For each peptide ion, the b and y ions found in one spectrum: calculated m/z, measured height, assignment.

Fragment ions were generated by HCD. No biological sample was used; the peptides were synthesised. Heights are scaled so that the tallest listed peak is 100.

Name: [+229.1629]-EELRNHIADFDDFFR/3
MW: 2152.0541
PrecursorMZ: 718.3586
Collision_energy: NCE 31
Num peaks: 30
175.119 45 y(1)
322.187 5 y(2)
359.213 14 b(1)
379.224 19 b(4)++
436.245 12 b(5)++
469.256 95 y(3)
488.255 33 b(2)
504.775 22 b(6)++
561.317 24 b(7)++
584.283 52 y(4)
596.835 16 b(8)++
601.339 3 b(3)
641.796 3 y(10)++
654.349 100 b(9)++
699.310 7 y(5)
727.883 3 b(10)++
757.441 3 b(4)
776.868 5 y(12)++
785.397 45 b(11)++
833.410 19 y(13)++
842.910 86 b(12)++
846.378 34 y(6)
897.932 3 y(14)++
916.444 14 b(13)++
961.405 7 y(7)
989.978 9 b(14)++
1032.442 21 y(8)
1145.526 5 y(9)
1282.585 2 y(10)
1396.628 2 y(11)

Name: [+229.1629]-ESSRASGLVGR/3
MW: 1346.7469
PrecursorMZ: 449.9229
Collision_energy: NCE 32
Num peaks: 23
175.119 43 y(1)
222.650 2 y(4)++
232.140 15 y(2)
330.195 3 y(7)++
331.209 38 y(3)
345.193 38 b(4)++
359.213 17 b(1)
380.711 4 b(5)++
408.246 5 y(8)++
424.227 7 b(6)++
446.245 24 b(2)
451.762 6 y(9)++
452.738 31 b(7)++
495.278 100 y(10)++
501.314 54 y(5)
509.280 92 b(8)++
533.277 22 b(3)
558.814 54 b(9)++
587.325 74 b(10)++
588.346 81 y(6)
659.383 70 y(7)
989.549 3 y(10)
1017.553 10 b(8)

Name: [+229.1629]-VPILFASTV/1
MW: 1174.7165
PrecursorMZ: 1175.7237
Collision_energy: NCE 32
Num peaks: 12
306.166 1 y(3)
329.239 100 b(1)
426.291 9 b(2)
524.271 3 y(5)
539.375 38 b(3)
637.356 2 y(6)
652.460 45 b(4)
799.528 32 b(5)
847.492 11 y(8)
870.565 22 b(6)
957.597 11 b(7)
1058.645 4 b(8)

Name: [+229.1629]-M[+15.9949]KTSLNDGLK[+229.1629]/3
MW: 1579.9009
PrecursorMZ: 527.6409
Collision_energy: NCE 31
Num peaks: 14
253.154 11 b(2)++
303.678 16 b(3)++
347.194 5 b(4)++
376.276 100 y(1)
489.360 21 y(2)
505.301 42 b(2)
518.271 11 b(7)++
546.381 68 y(3)
606.348 11 b(3)
661.408 47 y(4)
693.380 21 b(4)
775.451 58 y(5)
806.464 11 b(5)
888.535 11 y(6)

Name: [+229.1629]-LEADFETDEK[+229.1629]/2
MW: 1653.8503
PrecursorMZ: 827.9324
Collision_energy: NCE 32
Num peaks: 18
343.254 41 b(1)
376.276 41 y(1)
472.297 51 b(2)
505.318 100 y(2)
543.334 20 b(3)
620.345 16 y(3)
658.361 94 b(4)
721.393 30 y(4)
805.429 20 b(5)
850.436 15 y(5)
934.472 29 b(6)
997.504 55 y(6)
1035.520 8 b(7)
1112.531 17 y(7)
1150.547 56 b(8)
1183.568 24 y(8)
1279.589 14 b(9)
1312.611 26 y(9)

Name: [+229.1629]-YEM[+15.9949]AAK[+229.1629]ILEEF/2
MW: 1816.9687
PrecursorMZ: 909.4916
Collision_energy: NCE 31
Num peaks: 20
166.086 5 y(1)
295.129 5 y(2)
393.234 52 b(1)
522.276 64 b(2)
537.255 3 y(4)
584.825 45 b(6)++
641.367 69 b(7)++
650.340 2 y(5)
669.312 12 b(3)
697.910 75 b(8)++
740.349 8 b(4)
762.431 100 b(9)++
811.386 9 b(5)
826.952 97 b(10)++
1007.597 22 y(6)
1078.635 23 y(7)
1149.672 23 y(8)
1168.644 5 b(6)
1281.728 5 b(7)
1425.750 9 y(10)

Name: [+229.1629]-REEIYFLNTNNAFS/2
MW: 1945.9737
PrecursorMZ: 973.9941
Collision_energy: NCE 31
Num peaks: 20
253.118 8 y(2)
386.271 3 b(1)
515.314 3 b(2)
590.832 8 b(7)++
644.357 10 b(3)
647.853 16 b(8)++
653.289 2 y(6)
698.377 13 b(9)++
755.399 35 b(10)++
757.441 11 b(4)
767.332 1 y(7)
812.420 100 b(11)++
847.939 94 b(12)++
920.504 13 b(5)
921.473 25 b(13)++
1067.572 12 b(6)
1180.656 11 b(7)
1294.699 8 b(8)
1395.747 2 b(9)
1623.833 1 b(11)

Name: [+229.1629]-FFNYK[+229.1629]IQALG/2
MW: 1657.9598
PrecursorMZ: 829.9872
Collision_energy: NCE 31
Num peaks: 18
189.123 1 y(2)
377.239 17 b(1)
388.219 1 y(4)
524.307 9 b(2)
579.839 30 b(5)++
636.381 37 b(6)++
638.350 9 b(3)
700.411 99 b(7)++
735.929 100 b(8)++
792.471 73 b(9)++
801.413 7 b(4)
858.561 7 y(6)
1021.624 5 y(7)
1135.667 7 y(8)
1158.671 4 b(5)
1271.755 4 b(6)
1282.736 12 y(9)
1399.814 1 b(7)

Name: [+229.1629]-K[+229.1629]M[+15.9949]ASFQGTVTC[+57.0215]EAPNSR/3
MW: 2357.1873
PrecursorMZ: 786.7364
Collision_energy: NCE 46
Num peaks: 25
175.119 58 y(1)
237.127 2 y(4)++
262.151 19 y(2)
294.218 24 b(1)++
367.735 5 b(2)++
376.194 6 y(3)
403.254 4 b(3)++
446.770 10 b(4)++
473.247 68 y(4)
517.240 1 y(9)++
520.304 4 b(5)++
544.284 100 y(5)
587.428 31 b(1)
612.844 9 b(7)++
663.368 6 b(8)++
673.326 22 y(6)
833.357 24 y(7)
934.405 30 y(8)
1033.473 15 y(9)
1134.521 4 y(10)
1191.542 12 y(11)
1319.601 3 y(12)
1466.669 3 y(13)
1553.701 2 y(14)
1624.738 2 y(15)